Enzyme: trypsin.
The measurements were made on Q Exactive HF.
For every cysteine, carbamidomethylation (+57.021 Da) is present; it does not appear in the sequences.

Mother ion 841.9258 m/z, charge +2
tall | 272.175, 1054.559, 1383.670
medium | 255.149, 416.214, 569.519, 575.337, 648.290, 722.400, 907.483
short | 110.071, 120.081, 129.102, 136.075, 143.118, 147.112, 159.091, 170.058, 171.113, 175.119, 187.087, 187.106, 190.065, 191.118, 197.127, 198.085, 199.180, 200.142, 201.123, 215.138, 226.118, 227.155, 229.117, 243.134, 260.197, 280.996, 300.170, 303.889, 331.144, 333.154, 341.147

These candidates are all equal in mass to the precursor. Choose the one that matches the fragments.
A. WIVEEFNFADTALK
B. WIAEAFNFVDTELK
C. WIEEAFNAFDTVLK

Answer: C

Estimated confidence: 99%
Peak assignments: 120.081 imm F; 129.102 y1-H2O; 147.112 y1; 159.091 imm W; 201.123 int TV; 215.138 int IE-CO; 243.134 int IE; 260.197 y2; 272.175 a2; 300.170 b2; 333.154 int AFN; 575.337 y5; 722.400 y6; 907.483 y8; 1054.559 y9; 1383.670 y12